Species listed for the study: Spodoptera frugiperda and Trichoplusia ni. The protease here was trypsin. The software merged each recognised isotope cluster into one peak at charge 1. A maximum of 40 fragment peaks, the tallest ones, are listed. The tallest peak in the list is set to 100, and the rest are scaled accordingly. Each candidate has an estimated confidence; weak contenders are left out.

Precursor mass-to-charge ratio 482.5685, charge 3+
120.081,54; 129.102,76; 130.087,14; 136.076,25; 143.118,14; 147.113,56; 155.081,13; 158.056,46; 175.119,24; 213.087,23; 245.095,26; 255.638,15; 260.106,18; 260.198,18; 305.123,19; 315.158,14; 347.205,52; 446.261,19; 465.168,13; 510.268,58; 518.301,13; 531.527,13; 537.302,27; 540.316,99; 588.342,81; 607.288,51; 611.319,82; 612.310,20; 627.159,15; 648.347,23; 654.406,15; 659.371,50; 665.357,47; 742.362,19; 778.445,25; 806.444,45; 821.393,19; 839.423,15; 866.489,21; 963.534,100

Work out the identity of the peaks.
611.319 is y5 | 510.268 is y4 | 120.081 is imm F | 347.205 is y3 | 607.288 is b5 | 136.076 is imm Y | 175.119 is y1 | 742.362 is y6 | 821.393 is y7-H2O | 255.638 is y4^2 | 839.423 is y7

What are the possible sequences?
SKPM[+15.9949]FPMTYTAR
How sure: 99%

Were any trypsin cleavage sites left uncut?
Missed sites: 0.

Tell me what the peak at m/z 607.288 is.
The peak at m/z 607.288 belongs to b5, i.e. the first 5 residues (SKPMF), charge 1+.